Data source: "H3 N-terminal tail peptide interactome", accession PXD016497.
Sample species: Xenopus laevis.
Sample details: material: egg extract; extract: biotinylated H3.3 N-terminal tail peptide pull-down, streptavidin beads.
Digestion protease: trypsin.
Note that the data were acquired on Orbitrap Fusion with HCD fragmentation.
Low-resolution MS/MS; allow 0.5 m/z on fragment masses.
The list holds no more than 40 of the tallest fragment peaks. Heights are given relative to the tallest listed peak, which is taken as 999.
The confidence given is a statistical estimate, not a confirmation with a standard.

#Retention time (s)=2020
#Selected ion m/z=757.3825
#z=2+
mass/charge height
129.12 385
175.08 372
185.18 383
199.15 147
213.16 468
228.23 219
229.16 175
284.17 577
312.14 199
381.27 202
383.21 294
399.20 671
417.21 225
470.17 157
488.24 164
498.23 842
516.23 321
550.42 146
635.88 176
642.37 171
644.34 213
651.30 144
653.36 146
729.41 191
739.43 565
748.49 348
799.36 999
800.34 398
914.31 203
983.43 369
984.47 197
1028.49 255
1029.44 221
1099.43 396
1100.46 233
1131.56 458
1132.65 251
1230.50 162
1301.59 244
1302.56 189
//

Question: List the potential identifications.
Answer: VLAMANDPNYLHR (99%)

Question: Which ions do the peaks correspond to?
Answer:
y1: 175.08
y2: 312.14
y6: 799.36
y7: 914.31
y8: 1028.49
y9: 1099.43
y9²⁺: 550.42
y10: 1230.50
y11: 1301.59
y11²⁺: 651.30
b2: 213.16
b3: 284.17
y11-H2O²⁺: 642.37
a2: 185.18
precursor-H2O²⁺: 748.49
y6+i: 800.34
y9+i: 1100.46
y11+i: 1302.56

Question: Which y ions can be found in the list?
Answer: y1, y2, y6, y7, y8, y9, y10 and y11.

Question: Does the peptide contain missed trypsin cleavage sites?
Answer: No, none.